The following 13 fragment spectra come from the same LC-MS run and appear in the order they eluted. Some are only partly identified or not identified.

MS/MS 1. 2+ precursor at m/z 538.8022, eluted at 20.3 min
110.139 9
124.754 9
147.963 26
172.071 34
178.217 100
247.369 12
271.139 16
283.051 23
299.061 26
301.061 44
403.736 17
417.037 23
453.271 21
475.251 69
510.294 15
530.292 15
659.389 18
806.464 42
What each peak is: y5 (806.464), b2 (172.071), y6^2 (453.271), y4 (659.389), y5^2 (403.736), b3 (271.139), parent-NH3^2 (530.292), y7^2 (510.294)
Likeliest peptide: GNVFKNK[GG]R (55%); alternatively GNVFK[GG]NKR (40%)

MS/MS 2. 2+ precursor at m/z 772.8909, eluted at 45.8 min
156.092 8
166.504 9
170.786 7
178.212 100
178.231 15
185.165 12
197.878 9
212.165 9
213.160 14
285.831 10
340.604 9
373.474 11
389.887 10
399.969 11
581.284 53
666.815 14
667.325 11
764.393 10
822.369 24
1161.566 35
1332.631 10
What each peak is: y9^2 (581.284), y9 (1161.566), y7 (822.369), y11^2 (666.815), b2 (213.160), a2 (185.165), y11 (1332.631)
Likeliest peptide: VLGNPK[GG]SDEMNVK (90%)

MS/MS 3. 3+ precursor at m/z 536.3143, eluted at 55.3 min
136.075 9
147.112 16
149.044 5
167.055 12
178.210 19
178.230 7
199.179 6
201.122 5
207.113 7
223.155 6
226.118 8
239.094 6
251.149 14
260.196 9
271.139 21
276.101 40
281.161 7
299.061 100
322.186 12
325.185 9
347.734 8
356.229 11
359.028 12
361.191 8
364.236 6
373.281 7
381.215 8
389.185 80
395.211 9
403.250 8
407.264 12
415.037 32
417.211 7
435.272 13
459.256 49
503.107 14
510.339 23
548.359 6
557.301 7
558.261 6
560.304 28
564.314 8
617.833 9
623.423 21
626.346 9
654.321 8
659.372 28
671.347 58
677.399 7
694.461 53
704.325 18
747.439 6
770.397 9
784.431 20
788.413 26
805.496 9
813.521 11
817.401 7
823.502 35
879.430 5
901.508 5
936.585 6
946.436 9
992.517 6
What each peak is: b6 (671.347), y6 (694.461), y7 (823.502), y4 (510.339), y5 (623.423), b7 (784.431), y1 (147.112), int AIHI (435.272), int AIH (322.186), b2 (356.229), y7-H2O (805.496), b11^2 (617.833), y2 (260.196), y6^2 (347.734), y7-H2O^2 (403.250), b6-NH3 (654.321), b5 (557.301), y3 (373.281), y8 (936.585), int IHI (364.236)
Likeliest peptide: LK[GG]GSGNLEAIHIIK (99%)

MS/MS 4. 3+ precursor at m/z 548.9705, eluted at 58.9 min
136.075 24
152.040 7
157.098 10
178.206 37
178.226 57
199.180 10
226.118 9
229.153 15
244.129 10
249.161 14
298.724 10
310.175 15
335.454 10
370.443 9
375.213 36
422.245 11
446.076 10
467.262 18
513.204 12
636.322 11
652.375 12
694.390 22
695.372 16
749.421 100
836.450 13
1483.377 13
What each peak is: y6 (749.421), y6^2 (375.213), Y immonium (136.075), b5-H2O (694.390), y8^2 (467.262), b5-NH3 (695.372), y2 (310.175), y7 (836.450), y5 (652.375), int PQ (226.118)
Likeliest peptide: QIK[GG]LDPSPQTIYK (90%)

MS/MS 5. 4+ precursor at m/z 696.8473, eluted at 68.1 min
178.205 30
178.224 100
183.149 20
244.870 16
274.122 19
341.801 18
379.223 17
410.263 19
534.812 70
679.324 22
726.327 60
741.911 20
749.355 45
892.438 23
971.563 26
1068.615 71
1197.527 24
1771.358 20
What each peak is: y9 (1068.615), y9^2 (534.812), b6 (726.327), y8 (971.563), b2 (274.122)
Likeliest peptide: IC[Carbamidomethyl]SHEVPSC[Carbamidomethyl]PIC[Carbamidomethyl]LYPPTAAK[GG]ITR (60%)

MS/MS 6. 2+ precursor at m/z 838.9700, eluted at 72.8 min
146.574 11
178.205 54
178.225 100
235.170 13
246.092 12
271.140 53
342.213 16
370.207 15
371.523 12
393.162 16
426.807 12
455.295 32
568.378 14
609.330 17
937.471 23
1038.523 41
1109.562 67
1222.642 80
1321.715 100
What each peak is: y13 (1321.715), y12 (1222.642), y11 (1109.562), y10 (1038.523), b3 (455.295), y9 (937.471), int K[GG]V (342.213), b4 (568.378)
Likeliest peptide: LK[GG]VLATAFDTTLGGR (90%)

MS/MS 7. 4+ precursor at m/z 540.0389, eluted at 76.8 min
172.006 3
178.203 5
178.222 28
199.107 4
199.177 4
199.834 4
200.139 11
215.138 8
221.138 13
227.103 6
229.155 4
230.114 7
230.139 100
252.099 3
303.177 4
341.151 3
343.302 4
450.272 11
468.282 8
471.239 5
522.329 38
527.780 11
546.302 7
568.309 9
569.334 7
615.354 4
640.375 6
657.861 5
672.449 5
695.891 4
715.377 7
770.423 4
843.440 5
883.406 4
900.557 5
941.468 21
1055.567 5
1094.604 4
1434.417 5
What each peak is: y9 (941.468), y10^2 (527.780), b4 (568.309), y5 (569.334), b5 (715.377), y6 (640.375), b6 (843.440), y12^2 (657.861), y9^2 (471.239)
Likeliest peptide: K[GG]VPEFQFLIGDEAATHLK (90%)

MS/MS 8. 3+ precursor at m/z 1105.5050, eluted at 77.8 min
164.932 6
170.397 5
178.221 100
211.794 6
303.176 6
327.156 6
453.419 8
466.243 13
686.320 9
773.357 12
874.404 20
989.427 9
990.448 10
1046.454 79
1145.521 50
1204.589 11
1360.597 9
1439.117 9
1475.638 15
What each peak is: y9 (1046.454), y10 (1145.521), y7 (874.404), y3 (466.243), y6 (773.357), b9 (1204.589), y5 (686.320), y8 (989.427), y2 (303.176)
Likeliest peptide: AIK[GG]QVYEEEYGSSLEDDVVGDTSGYYQR (90%)

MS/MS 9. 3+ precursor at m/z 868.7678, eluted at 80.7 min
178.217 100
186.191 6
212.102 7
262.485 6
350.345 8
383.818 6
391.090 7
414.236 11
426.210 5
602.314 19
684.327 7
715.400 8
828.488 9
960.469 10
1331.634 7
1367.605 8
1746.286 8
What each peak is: y6 (602.314), b8 (960.469), y8 (828.488), y7 (715.400), int DC[Carbamidomethyl]D (391.090), y12 (1331.634)
Likeliest peptide: AK[GG]PYEGSILEADC[Carbamidomethyl]DILIPAASEK (60%)

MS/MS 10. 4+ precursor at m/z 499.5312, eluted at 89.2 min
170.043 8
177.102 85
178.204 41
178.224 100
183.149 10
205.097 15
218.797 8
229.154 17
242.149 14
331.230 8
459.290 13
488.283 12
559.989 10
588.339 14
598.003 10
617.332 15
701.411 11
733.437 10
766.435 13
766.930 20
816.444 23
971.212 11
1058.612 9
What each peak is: a2 (177.102), y7 (816.444), y12-NH3^2 (766.930), b2 (205.097), int LQ (242.149), y5 (588.339), y4 (459.290), y12-H2O^2 (766.435), y6 (701.411), y13^3 (559.989), y3 (331.230)
Likeliest peptide: GFLQQHILK[GG]DLEQLAK (90%)

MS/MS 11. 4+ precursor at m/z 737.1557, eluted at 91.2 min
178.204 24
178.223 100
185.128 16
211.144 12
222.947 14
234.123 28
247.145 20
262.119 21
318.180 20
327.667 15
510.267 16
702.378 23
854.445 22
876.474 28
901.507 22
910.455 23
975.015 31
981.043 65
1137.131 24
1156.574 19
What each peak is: y15^2 (981.043), y6 (901.507), b8-H2O (854.445), b3 (318.180), b2 (247.145)
Likeliest peptide: VFAIQDPTLPLTSYKQELEELK[GG]IR (55%)

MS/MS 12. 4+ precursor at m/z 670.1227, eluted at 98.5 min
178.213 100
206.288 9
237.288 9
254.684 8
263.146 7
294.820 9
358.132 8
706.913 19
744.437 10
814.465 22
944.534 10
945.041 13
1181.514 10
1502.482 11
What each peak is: y14^2 (814.465), y12^2 (706.913), y16^2 iso1 (945.041), y16^2 (944.534)
Likeliest peptide: GIFETK[GG]FLSQIESDRLALLQVR (60%)

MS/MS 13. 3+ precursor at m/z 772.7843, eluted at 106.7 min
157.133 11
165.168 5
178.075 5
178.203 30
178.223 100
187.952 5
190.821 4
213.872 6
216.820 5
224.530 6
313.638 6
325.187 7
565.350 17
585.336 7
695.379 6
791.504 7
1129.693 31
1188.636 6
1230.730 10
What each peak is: y10 (1129.693), y10^2 (565.350), a2 (157.133), y11 (1230.730), b4-H2O (325.187), b5 (585.336), y7 (791.504)
Likeliest peptide: AISAK[GG]GMTLVTPLQLLLFASK (60%)

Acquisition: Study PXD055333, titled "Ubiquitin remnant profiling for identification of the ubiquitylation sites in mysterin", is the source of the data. Species sampled: Homo sapiens. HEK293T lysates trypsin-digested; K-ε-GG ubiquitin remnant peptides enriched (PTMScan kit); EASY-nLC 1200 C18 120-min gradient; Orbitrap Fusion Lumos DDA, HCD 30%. Sample details: strain: HEK293T; material: cells; genotype: mysterin wild type overexpression; extract: K-ε-GG ubiquitin remnant peptide enrichment. The sample was digested using trypsin. Spectra were recorded on Orbitrap Fusion Lumos using HCD fragmentation.